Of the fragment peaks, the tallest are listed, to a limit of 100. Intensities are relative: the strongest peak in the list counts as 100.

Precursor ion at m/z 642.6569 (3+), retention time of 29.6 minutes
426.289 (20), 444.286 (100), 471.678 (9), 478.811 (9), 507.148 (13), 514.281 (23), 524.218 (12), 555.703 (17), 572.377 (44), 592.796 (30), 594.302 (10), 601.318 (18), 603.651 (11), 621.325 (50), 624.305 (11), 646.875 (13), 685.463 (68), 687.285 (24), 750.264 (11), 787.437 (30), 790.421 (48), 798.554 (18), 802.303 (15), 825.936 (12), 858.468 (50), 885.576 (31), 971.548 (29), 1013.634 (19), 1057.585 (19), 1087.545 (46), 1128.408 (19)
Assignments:
444.29 → y4+
685.46 → y6+
621.33 → parent-CH4SO+++
572.38 → y5+
885.58 → y8+
1013.63 → y10+
1128.41 → b10+
798.55 → y7+
555.70 → b10-H2O++
507.15 → b4+
750.26 → b6+
478.81 → y9++
Possible peptides: {"M[Oxidation]EDDKDYGASLLKPISK": "99%"}
Formula: C83H136N20O30S
Calculated monoisotopic mass: 1924.9452 Da
Mass error: +1.9 ppm
Bonds covered: 9 of 16

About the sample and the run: Source species: Arabidopsis thaliana. Experimental condition: strain: Col-0; time: 2.5 weeks growth; medium: soil, 16 hour photoperiod. Protein digestion was performed with trypsin. Measured on Q Exactive.